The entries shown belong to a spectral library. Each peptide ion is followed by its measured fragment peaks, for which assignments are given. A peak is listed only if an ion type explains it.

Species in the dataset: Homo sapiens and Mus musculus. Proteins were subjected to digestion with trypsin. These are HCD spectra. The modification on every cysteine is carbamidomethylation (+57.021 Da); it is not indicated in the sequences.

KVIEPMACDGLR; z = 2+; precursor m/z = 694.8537
(175.118,8) [y1]
(228.169,8) [b2]
(341.255,7) [b3]
(345.224,14) [y3]
(442.304,5) [a4]
(460.252,9) [y4]
(470.298,5) [b4]
(685.844,11) [precursor-H2O++]
(691.317,5) [y6]
(919.411,100) [y8]
(1030.453,11) [y9-H2O]
(1048.451,36) [y9]
(1161.536,62) [y10]
(1260.598,19) [y11]
How sure: very strong

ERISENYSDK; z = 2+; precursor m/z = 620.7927
(129.102,67) [y1-H2O]
(130.086,38) [y1-NH3]
(136.075,44) [imm Y]
(147.113,70) [y1]
(173.128,11) [internal-IS-CO]
(201.122,8) [internal-IS]
(244.127,8) [y2-H2O]
(262.139,50) [y2]
(269.124,12) [b2-NH3]
(286.147,13) [b2]
(349.170,34) [y3]
(365.178,13) [b6++]
(512.229,12) [y4]
(556.269,26) [y9++]
(611.788,75) [precursor-H2O++]
(615.305,24) [b5]
(729.354,75) [b6]
(755.331,16) [y6]
(842.345,20) [y7]
(864.421,35) [a7]
(892.419,43) [b7]
(951.450,12) [a8]
(979.459,38) [b8]
(1094.472,100) [b9]
How sure: very strong

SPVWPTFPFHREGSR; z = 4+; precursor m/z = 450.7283
(110.071,13) [imm H]
(112.087,3) [imm R-NH3]
(120.081,96) [imm F]
(157.097,11) [a2]
(159.092,11) [imm W]
(169.133,6) [internal-PV-CO]
(171.113,6) [internal-PT-CO]
(175.119,18) [y1]
(181.097,6) [internal-PT-H2O]
(185.093,8) [b2]
(197.130,6) [internal-PV]
(199.108,4) [internal-PT]
(284.162,9) [b3]
(319.173,4) [y3]
(329.170,13) [y8+++]
(362.680,6) [y6-NH3++]
(371.188,11) [y6++]
(383.206,6) [internal-PVW]
(442.243,7) [a4]
(444.726,17) [y7++]
(470.237,7) [b4]
(484.741,8) [y8-NH3++]
(493.252,100) [y8++]
(566.785,15) [y9++]
(617.311,11) [y10++]
(650.325,6) [b6-H2O]
(657.316,4) [y11-NH3++]
(665.837,15) [y11++]
(668.339,7) [b6]
(724.349,4) [y6-NH3]
How sure: very strong

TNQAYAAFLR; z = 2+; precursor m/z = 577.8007
(120.081,15) [imm F]
(136.076,26) [imm Y]
(175.119,18) [y1]
(188.103,3) [a2]
(198.086,5) [b2-H2O]
(199.072,9) [b2-NH3]
(200.103,6) [internal-QA]
(216.097,33) [b2]
(235.109,6) [internal-AY]
(243.109,7) [internal-NQ]
(288.205,7) [y2]
(326.146,4) [b3-H2O]
(327.130,20) [b3-NH3]
(344.157,18) [b3]
(398.167,7) [b4-NH3]
(415.193,8) [b4]
(435.271,10) [y3]
(506.308,24) [y4]
(740.408,100) [y6]
(811.445,89) [y7]
(939.503,58) [y8]
How sure: very strong